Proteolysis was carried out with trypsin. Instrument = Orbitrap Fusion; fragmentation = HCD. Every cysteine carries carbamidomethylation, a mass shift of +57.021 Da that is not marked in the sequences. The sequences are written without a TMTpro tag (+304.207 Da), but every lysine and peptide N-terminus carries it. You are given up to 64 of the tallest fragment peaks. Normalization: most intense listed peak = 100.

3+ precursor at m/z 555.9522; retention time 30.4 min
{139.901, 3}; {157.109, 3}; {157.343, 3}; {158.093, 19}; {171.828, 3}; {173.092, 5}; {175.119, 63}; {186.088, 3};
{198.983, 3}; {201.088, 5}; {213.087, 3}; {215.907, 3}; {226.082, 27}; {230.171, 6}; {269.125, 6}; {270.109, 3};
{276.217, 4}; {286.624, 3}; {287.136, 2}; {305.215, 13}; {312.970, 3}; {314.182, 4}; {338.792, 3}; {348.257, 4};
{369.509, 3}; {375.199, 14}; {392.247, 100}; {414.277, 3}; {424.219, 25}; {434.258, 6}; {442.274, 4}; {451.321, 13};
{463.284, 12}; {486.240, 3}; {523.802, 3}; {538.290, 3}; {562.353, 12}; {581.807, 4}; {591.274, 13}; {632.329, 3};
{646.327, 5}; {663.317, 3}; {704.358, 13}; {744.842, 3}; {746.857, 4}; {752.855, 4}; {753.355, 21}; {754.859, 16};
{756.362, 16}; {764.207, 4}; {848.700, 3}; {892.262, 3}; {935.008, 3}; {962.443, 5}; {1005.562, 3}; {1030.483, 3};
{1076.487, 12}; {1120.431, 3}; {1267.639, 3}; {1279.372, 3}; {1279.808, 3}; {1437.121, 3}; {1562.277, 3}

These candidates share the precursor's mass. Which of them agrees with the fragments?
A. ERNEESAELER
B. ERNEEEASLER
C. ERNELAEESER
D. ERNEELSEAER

ERNEELSEAER, labeled D. b and y ions matched to peaks: 5 for A, 5 for B, 4 for C and 10 for D.

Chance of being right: 0.99
What each peak is:
- 157.109: y1-H2O
- 158.093: y1-NH3
- 175.119: y1
- 287.136: y2-NH3
- 305.215: intact tag
- 375.199: y3
- 434.258: b1
- 538.290: b6 2+
- 581.807: b7 2+
- 591.274: y5
- 646.327: b8 2+
- 704.358: y6
- 962.443: y8
- 1076.487: y9